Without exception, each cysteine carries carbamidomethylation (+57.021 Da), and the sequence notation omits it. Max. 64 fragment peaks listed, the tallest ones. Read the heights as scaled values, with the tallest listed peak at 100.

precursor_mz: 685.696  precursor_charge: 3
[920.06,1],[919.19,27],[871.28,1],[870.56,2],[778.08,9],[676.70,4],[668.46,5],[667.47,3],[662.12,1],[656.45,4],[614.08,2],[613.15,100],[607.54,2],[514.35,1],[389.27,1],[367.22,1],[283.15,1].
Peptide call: AFPGQPSIAHDSNIEGLK[Label:13C(6)15N(2)]R[Label:13C(6)15N(4)]
Confidence: about even
Runners-up: none
Peak assignments:
778.08: y14^2+
919.19: y17^2+
613.15: y17^3+
676.70: y12-18^2+
667.47: b7-18
668.46: b7-17

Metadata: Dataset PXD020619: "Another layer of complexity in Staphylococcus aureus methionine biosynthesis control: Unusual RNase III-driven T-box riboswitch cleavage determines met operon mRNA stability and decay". This sample is of Staphylococcus aureus subsp. aureus str. Newman origin. Experimental condition: strain: Newman; material: cells; medium: chemically defined medium without methionine; treatment: methionine addition after methionine deprivation; dose: 10 mM methionine. Protease for the digest: trypsin. Fragment m/z values are accurate only to about 0.5.